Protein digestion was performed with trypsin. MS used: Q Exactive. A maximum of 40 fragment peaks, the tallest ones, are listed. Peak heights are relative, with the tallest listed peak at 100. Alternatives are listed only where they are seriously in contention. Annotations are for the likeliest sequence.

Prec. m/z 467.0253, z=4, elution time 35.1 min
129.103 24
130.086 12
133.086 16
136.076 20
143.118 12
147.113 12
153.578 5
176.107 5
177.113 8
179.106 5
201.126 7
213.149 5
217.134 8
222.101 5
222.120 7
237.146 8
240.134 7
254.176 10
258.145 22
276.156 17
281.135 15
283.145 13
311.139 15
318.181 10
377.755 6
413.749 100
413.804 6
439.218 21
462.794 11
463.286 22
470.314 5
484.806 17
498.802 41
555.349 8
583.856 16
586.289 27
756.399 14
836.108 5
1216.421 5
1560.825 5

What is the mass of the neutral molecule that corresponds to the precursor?
Evaluating 4 × (m/z − 1.00728) gives 1864.072 Da.

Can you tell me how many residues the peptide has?
A total of 16 residues.

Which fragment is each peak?
y1+ +K (147.113), y2+ +E (276.156), y3+ +Y (439.218), y4+ +F (586.289), y6+ +GL (756.399), b7++ (413.749), b8++ +V (463.286), b9++ +A (498.802), b10++ +L (555.349), b11++ +G (583.856), y1-H2O+ (129.103), y1-NH3+ (130.086), y2-H2O+ (258.145), internal FY-CO (283.145), internal FY (311.139), internal GLF (318.181), imm. Y (136.076)

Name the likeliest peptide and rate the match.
{"TRRALLDVALGLFYEK": "90%"}